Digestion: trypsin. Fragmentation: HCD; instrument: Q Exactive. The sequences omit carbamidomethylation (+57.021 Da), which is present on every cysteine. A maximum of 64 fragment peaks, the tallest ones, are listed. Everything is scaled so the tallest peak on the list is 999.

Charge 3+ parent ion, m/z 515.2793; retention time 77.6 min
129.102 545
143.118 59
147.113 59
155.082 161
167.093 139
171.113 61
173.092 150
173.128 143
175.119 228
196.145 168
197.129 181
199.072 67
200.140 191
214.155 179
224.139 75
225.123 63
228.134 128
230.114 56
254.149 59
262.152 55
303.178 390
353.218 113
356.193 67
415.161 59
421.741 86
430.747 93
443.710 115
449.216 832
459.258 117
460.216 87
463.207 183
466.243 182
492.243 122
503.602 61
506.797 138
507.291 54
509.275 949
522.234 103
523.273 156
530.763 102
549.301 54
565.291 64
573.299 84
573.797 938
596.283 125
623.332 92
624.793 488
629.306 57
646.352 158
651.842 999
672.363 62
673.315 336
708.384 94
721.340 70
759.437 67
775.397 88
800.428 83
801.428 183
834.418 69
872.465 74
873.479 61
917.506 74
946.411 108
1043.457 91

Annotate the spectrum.
mz,ion
175.119,y1 +R
262.152,y2 +S
549.301,y5 +SSL
775.397,y7 +PE
523.273,y9++ +NR
573.797,y10++ +T
623.332,y11++ +V
651.842,y12++ +G
708.384,y13++ +L
224.139,b2-H2O
225.123,b2-NH3
214.155,a2
509.275,prec-H2O+++

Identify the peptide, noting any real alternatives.
QLGVTNRPESSLSR 98%